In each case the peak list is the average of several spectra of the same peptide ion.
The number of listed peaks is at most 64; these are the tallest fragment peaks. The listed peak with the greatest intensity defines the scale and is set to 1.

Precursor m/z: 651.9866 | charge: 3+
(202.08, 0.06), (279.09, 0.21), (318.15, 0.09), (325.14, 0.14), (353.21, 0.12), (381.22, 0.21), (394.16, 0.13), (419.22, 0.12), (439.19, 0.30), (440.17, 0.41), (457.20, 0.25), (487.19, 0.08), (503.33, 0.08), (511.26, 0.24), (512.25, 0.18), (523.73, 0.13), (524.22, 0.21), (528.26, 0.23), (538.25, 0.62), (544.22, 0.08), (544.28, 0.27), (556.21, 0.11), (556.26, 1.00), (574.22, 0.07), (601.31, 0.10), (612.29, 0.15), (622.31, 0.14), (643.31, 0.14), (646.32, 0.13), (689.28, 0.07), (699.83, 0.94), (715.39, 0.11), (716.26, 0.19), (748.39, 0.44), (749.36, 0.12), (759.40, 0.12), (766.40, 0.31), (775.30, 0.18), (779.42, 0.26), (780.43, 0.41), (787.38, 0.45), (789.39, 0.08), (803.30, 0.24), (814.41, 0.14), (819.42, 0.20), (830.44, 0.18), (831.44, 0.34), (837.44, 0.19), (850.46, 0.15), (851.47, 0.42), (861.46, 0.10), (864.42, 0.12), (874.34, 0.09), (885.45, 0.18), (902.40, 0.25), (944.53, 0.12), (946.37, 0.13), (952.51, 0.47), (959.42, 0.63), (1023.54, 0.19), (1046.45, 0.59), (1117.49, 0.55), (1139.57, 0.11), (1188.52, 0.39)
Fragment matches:
  381.22 y3 +HPK
  544.28 y4 +Y
  787.38 y6 +GW
  902.40 y7 +D
  959.42 y8 +G
  1046.45 y9 +S
  523.73 y9++
  1117.49 y10 +A
  1188.52 y11 +A
  699.83 y13++ +PI
  749.36 y14++ +V
  457.20 b4
  556.26 b5 +V
  766.40 b7 +PI
  837.44 b8 +A
  325.14 b3-NH3
  439.19 b4-H2O
  440.17 b4-NH3
  538.25 b5-H2O
  748.39 b7-H2O
  819.42 b8-H2O
  353.21 int PIAA
  544.22 int GWYH
Hits:
1) QVNDVPIAASGDGWYHPK: very high
PTMs: none
Theoretical neutral mass: 1952.9381 Da
Explained intensity: 56%
Bonds covered: 10 of 17
Source protein: Indole-3-acetaldehyde oxidase (AO1, O23887)
Species: Zea mays
Stretches of unproven order: Q1-D4, P6-I7, G13-W14, H16-K18

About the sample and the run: In terms of species, the sample is from Zea mays. Fragmentation: CID.